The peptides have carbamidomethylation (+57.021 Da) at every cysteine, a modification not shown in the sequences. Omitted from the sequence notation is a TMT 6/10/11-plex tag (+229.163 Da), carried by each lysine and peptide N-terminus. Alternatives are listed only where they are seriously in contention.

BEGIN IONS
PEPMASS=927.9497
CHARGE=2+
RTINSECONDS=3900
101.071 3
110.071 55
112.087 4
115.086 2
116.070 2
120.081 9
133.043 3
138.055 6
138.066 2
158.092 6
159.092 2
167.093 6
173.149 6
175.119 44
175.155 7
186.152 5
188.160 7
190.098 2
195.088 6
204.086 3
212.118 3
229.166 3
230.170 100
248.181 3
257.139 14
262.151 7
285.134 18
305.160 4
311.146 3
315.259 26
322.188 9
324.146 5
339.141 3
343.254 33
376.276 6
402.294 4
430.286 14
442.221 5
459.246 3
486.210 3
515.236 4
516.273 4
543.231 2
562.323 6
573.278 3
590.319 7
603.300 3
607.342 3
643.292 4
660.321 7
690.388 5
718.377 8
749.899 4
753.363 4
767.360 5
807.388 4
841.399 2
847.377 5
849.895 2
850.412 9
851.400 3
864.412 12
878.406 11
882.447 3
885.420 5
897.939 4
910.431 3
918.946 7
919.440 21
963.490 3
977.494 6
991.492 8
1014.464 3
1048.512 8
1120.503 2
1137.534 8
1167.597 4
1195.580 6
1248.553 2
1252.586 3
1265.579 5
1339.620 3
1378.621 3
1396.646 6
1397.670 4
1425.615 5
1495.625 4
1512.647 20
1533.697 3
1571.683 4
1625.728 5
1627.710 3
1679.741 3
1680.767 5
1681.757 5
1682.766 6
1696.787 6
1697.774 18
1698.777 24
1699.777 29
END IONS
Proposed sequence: LSCQCLGFGSGHFR
Conf.: high
Alternative assignments: none
Mods: only the fixed ones; Molecular formula: C77[13C]4H124N23[15N]O22S2; Monoisotopic mass: 1853.8868 Da; Error: -1.1 ppm
Interpreted peaks:
- imm Q, 101.071
- imm H, 110.071
- imm R-17, 112.087
- imm F, 120.081
- imm C(cam), 133.043
- y1-17, 158.092
- internal GH-28, 167.093
- y1, 175.119
- internal GH, 195.088
- cleaved tag, 230.170
- internal HF-28, 257.139
- internal HF, 285.134
- y2-17, 305.160
- a1, 315.259
- y2, 322.188
- internal GSGH, 339.141
- b1, 343.254
- a2, 402.294
- b2, 430.286
- y3-17, 442.221
- y3, 459.246
- y4, 516.273
- a3, 562.323
- b3, 590.319
- y5, 603.300
- y6-17, 643.292
- y6, 660.321
- b4, 718.377
- b12^2, 767.360
- y7, 807.388
- y8-17, 847.377
- a5, 850.412
- y8, 864.412
- b5, 878.406
- parent-18^2, 918.946
- parent-17^2, 919.440
- a6, 963.490
- y9, 977.494
- b6, 991.492
- b7, 1048.512
- y10-17, 1120.503
- y10, 1137.534
- b8, 1195.580
- y11-17, 1248.553
- y11, 1265.579
- b10, 1339.620
- b11, 1396.646
- y12, 1425.615
- y13-17, 1495.625
- y13, 1512.647
- b13, 1680.767
- b13 isotope, 1681.757
- b13 2nd isotope, 1682.766

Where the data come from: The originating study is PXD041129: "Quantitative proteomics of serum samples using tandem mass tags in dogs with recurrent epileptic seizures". The origin of the sample is Canis lupus. The sample: material: serum. Protease for the digest: trypsin. Spectrometer: Q Exactive.